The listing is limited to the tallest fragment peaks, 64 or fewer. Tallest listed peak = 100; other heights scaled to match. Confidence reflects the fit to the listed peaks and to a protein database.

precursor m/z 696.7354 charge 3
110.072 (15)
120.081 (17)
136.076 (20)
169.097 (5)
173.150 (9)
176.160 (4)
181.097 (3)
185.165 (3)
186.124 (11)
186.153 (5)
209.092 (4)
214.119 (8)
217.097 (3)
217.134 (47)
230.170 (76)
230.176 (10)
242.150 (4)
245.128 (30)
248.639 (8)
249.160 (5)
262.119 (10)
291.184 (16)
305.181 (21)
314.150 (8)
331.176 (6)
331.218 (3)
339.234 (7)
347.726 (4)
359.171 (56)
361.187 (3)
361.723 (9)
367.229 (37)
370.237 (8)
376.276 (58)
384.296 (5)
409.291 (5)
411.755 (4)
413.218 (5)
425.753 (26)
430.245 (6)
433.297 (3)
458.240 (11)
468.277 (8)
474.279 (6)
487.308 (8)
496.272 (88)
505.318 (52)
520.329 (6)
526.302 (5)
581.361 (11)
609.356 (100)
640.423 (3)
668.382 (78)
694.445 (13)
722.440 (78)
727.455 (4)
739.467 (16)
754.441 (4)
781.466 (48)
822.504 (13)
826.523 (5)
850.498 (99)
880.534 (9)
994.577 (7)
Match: [+229.1629]-HELLQPFNVLYEK[+229.1629]
How sure: 99%
Chemical formula: C93[13C]8H156N20[15N]2O25
Precursor error: +1.1 ppm
Backbone bonds with an ion: 12 of 12
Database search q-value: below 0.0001
Protein: Proliferation-associated protein 2G4 (PA2G4, Q9UQ80)
Residues: 299-311
Protein's organism: Homo sapiens
Precursor neutral mass: 2087.184 Da
Annotation: 376.276 (y1) | 505.318 (y2) | 668.382 (y3) | 781.466 (y4) | 880.534 (y5) | 994.577 (y6) | 367.229 (b1) | 496.272 (b2) | 248.639 (b2²⁺) | 609.356 (b3) | 305.181 (b3²⁺) | 722.440 (b4) | 361.723 (b4²⁺) | 850.498 (b5) | 425.753 (b5²⁺) | 474.279 (b6²⁺) | 487.308 (y2-H2O) | 339.234 (a1) | 468.277 (a2) | 581.361 (a3) | 694.445 (a4) | 822.504 (a5) | 186.124 (internal-NV-CO) | 214.119 (internal-NV) | 217.134 (internal-PF-CO) | 242.150 (internal-LQ) | 245.128 (internal-PF) | 262.119 (internal-FN) | 359.171 (internal-PFN) | 361.187 (internal-FNV) | 458.240 (internal-PFNV) | 110.072 (Imm-H) | 120.081 (Imm-F) | 136.076 (Imm-Y) | 230.170 (intact tag)

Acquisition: The sample analysed here came from Homo sapiens. Experimental condition: run type: fraction series; material: cells; fraction: 7. Enzyme used for proteolysis: trypsin. Setup: Q Exactive HF, HCD.